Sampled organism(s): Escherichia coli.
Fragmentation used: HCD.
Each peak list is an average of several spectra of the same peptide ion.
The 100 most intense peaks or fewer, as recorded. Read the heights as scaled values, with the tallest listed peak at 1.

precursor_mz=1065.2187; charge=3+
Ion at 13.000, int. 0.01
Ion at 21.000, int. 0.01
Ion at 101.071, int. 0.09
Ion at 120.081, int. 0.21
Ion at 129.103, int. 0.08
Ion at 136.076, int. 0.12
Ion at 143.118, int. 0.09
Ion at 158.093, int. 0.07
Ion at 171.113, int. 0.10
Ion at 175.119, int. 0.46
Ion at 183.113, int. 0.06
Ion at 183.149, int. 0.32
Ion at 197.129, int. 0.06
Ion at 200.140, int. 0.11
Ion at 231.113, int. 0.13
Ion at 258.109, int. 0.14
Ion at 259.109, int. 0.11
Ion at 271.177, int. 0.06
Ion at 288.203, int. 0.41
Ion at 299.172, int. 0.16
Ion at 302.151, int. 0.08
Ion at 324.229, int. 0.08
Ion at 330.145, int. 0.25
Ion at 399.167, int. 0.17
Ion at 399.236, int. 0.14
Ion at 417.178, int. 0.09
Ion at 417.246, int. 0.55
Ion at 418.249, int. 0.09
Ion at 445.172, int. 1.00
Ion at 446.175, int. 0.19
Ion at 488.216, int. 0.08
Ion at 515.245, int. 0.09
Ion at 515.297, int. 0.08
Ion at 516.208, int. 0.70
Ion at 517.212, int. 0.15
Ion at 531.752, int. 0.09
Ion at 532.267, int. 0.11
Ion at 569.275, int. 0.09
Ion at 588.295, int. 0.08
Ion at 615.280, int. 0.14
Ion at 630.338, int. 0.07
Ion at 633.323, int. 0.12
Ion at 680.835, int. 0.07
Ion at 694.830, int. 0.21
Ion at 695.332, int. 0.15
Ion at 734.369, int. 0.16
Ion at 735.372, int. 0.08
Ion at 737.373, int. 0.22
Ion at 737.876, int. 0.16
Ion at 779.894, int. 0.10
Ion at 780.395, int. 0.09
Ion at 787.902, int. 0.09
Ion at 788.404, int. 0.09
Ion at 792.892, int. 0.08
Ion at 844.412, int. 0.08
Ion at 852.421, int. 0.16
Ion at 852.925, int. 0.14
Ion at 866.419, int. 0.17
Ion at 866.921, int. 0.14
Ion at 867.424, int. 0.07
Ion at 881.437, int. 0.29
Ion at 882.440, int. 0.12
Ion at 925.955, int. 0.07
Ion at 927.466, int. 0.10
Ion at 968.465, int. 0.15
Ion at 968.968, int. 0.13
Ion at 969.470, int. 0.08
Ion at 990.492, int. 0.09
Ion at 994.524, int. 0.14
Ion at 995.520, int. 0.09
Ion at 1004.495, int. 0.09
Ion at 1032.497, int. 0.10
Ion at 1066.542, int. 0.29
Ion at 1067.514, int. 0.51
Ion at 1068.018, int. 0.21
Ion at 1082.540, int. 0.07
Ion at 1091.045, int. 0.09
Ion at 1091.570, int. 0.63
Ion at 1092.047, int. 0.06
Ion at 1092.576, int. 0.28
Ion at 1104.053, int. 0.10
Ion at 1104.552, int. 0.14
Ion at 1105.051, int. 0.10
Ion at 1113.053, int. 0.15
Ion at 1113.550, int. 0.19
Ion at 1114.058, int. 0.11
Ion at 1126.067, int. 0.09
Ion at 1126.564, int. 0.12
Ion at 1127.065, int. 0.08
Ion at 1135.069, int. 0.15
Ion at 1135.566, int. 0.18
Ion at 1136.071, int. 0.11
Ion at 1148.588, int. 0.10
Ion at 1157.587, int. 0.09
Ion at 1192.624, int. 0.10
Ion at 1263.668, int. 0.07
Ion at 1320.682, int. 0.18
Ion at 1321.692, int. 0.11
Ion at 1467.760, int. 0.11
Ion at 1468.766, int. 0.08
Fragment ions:
a1+: 101.071
Imm-F: 120.081
int AV-CO: 143.118
y1-NH3+: 158.093
int AV: 171.113
y1+: 175.119
int VP: 197.129
int ADA: 258.109
b2-NH3+: 259.109
y2-NH3+: 271.177
y2+: 288.203
int AVQ: 299.172
int PIL: 324.229
b3-NH3+: 330.145
y3-H2O+: 399.236
y3+: 417.246
y3+ 13C: 418.249
b4-NH3+: 445.172
b4-NH3+ 13C: 446.175
b5-NH3+: 516.208
b5-NH3+ 13C: 517.212
b6-NH3+: 615.280
y5+: 633.323
y6+: 734.369
y6+ 13C: 735.372
y7+: 881.437
y7+ 13C: 882.440
y8+: 994.524
y8+ 13C: 995.520
y9+: 1091.570
y9+ 13C: 1092.576
y10+: 1192.624
y11+: 1263.668
y12+: 1320.682
y12+ 13C: 1321.692
y13+: 1467.760
y13+ 13C: 1468.766
Suggested sequence: QFADAVQVPILSNITEFGATPLFTTDELR - 0.90
PTMs: none; Theoretical neutral mass: 3192.6343 Da; Matched intensity: 51%; Backbone bonds with an ion: 12 of 28; Stretches of unproven order: Q1-E16, T25-D26